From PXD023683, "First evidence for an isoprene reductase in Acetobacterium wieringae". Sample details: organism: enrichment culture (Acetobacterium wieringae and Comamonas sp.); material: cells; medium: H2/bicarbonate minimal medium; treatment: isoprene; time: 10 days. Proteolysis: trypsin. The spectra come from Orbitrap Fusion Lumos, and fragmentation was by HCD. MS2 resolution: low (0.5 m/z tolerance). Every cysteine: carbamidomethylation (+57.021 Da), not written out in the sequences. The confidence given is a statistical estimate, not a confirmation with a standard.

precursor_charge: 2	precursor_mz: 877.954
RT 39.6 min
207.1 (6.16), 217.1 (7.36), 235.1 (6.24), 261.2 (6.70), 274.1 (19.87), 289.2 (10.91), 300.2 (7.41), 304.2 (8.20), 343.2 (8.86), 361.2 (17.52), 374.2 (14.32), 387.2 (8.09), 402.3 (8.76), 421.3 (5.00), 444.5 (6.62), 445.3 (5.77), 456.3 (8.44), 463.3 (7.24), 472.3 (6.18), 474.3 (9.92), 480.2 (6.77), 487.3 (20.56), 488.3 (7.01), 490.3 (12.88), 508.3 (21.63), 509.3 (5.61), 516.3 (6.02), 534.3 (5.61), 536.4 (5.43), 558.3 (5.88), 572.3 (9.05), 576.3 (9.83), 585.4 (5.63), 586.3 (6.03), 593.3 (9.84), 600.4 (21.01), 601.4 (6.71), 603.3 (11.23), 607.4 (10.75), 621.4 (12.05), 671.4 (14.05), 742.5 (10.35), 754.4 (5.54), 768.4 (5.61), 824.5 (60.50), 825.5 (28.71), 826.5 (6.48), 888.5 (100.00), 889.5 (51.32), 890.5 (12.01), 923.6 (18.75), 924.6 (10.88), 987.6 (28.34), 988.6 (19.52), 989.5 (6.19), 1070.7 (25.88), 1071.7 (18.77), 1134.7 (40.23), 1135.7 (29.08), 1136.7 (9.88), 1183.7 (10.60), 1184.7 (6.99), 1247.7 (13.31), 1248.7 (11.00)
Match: FSSGEIFVPEM(ox)LIAAK (90%)
Modified residues: oxidation on M11
Formula: C81H127N17O24S
Matched intensity: 48%
Bond coverage: 7 of 15
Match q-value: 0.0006
Measured neutral mass: 1753.893 Da
Residues the ladder does not order: F1-S2, S3-E5, P9-L12, A14-K16
Identified fragments: 207.1 = a2; 217.1 = b2-H2O; 235.1 = b2; 289.2 = y3; 304.2 = b3-H2O; 361.2 = b4-H2O; 402.3 = y4; 480.2 = a5; 490.3 = b5-H2O; 508.3 = b5; 509.3 = b5 M+1; 593.3 = a6; 603.3 = b6-H2O; 621.4 = b6; 768.4 = b7; 888.5 = y8; 889.5 = y8 M+1; 987.6 = y9; 988.6 = y9 M+1; 1134.7 = y10; 1135.7 = y10 M+1; 1247.7 = y11; 1248.7 = y11 M+1